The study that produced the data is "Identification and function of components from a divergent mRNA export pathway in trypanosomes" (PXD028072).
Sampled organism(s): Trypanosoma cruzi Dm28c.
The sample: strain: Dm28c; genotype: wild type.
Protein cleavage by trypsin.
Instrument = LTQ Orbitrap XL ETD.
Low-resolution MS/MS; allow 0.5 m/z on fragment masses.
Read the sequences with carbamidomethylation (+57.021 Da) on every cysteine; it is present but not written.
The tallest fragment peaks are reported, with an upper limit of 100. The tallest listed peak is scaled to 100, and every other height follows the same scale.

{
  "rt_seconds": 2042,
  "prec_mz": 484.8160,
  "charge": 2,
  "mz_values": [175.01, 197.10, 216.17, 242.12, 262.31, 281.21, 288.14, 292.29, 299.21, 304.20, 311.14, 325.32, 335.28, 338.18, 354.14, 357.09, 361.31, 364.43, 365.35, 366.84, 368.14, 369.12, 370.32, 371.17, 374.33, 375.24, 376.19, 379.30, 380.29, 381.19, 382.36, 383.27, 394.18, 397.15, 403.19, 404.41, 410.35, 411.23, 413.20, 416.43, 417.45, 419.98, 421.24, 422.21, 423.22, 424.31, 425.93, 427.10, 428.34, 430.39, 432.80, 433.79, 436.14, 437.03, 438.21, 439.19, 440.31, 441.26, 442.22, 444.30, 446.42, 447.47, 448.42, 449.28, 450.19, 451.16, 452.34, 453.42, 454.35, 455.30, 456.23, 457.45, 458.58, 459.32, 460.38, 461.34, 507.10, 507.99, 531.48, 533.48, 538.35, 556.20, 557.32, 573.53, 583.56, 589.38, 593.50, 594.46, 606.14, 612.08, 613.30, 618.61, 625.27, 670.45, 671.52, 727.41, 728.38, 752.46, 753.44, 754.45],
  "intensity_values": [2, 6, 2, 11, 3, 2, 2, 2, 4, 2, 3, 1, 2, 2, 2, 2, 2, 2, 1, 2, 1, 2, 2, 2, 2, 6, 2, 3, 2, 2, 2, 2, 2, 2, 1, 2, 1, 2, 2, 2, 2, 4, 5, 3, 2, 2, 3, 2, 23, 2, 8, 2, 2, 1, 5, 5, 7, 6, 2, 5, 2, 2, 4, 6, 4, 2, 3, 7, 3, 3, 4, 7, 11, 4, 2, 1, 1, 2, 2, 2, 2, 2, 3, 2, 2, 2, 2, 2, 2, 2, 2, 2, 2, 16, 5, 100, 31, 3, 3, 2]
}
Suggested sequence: LKGPVVLSR
Confidence in the match: almost certain, 99%
Monoisotopic mass: 967.6179 Da; Precursor error: -0.4 ppm; Bonds covered: 4 of 8; Protein match: Putative 2-aminoethylphosphonate:pyruvateaminotransferase-likeprotein,putative (TCDM_03984, V5DIW5); Residues: 247-255; Measured neutral mass: 967.617 Da; Order not fixed by the main ion series: P4-V6, L7-R9
Ion assignments:
- 242.12: b2
- 281.21: b3-H2O
- 299.21: b3
- 375.24: y3
- 376.19: y3 M+1
- 379.30: b4-NH3
- 428.34: y8++
- 670.45: y6
- 671.52: y6 M+1
- 727.41: y7
- 728.38: y7 M+1